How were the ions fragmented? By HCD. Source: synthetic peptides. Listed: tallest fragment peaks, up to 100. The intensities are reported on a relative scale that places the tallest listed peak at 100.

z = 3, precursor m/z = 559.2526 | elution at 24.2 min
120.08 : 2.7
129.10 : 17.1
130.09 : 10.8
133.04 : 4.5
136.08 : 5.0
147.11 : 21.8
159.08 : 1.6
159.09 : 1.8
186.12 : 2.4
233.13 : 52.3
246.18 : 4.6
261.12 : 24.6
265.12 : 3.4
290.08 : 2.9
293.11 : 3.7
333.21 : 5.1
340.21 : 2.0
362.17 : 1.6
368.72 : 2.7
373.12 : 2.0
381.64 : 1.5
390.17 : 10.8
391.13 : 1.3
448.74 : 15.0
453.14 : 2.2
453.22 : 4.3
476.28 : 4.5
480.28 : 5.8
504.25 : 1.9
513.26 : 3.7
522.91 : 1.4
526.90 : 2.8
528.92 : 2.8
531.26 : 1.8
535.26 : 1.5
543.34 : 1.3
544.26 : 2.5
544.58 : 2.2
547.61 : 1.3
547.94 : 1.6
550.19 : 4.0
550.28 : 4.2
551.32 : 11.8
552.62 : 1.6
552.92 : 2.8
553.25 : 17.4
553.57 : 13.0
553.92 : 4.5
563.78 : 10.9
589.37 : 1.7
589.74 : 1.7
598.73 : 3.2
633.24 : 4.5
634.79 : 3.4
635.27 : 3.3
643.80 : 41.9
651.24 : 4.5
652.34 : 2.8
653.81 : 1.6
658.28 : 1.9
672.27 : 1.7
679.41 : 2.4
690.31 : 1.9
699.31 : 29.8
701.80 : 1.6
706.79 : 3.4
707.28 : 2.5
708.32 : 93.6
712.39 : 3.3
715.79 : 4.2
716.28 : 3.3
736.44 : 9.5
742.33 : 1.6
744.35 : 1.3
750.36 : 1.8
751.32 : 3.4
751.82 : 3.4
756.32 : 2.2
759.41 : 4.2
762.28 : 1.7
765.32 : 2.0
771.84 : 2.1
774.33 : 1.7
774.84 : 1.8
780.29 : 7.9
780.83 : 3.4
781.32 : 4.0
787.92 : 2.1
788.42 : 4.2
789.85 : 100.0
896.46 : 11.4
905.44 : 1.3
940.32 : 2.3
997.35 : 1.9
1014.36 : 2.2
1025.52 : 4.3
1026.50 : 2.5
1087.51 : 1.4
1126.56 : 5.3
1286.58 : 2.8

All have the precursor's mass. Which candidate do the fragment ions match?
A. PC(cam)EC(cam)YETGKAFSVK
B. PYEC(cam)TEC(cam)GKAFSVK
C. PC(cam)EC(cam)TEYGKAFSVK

Answer B: PYEC(cam)TEC(cam)GKAFSVK.

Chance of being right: 0.99
Labelled peaks: 120.08 immonium F, 129.10 y1-H2O, 130.09 y1-NH3, 133.04 immonium C(cam), 136.08 immonium Y, 147.11 y1, 186.12 GK internal, 233.13 a2, 246.18 y2, 261.12 b2, 265.12 YE-CO internal, 290.08 EC(cam) internal, 293.11 YE internal, 333.21 y3, 340.21 y6²⁺, 362.17 a3, 368.72 y7²⁺, 373.12 EC(cam)T-H2O internal, 390.17 b3, 391.13 EC(cam)T internal, 448.74 y8²⁺, 453.14 YEC(cam) internal, 480.28 y4, 504.25 y9-H2O²⁺, 513.26 y9²⁺, 526.90 y13³⁺, 550.19 b4, 551.32 y5, 553.25 p-H2O³⁺, 553.57 p-NH3³⁺, 563.78 y10²⁺, 589.74 b10-H2O²⁺, 633.24 b5-H2O, 634.79 y11-H2O²⁺, 643.80 y11²⁺, 651.24 b5, 672.27 b11²⁺, 679.41 y6, 699.31 y12-H2O²⁺, 706.79 b12-H2O²⁺, 707.28 b12-NH3²⁺, 708.32 y12²⁺, 715.79 b12²⁺, 736.44 y7, 756.32 b13-H2O²⁺, 762.28 b6-H2O, 765.32 b13²⁺, 780.29 b6, 789.85 y13²⁺, 896.46 y8, 940.32 b7, 997.35 b8, 1025.52 y9, 1126.56 y10, 1286.58 y11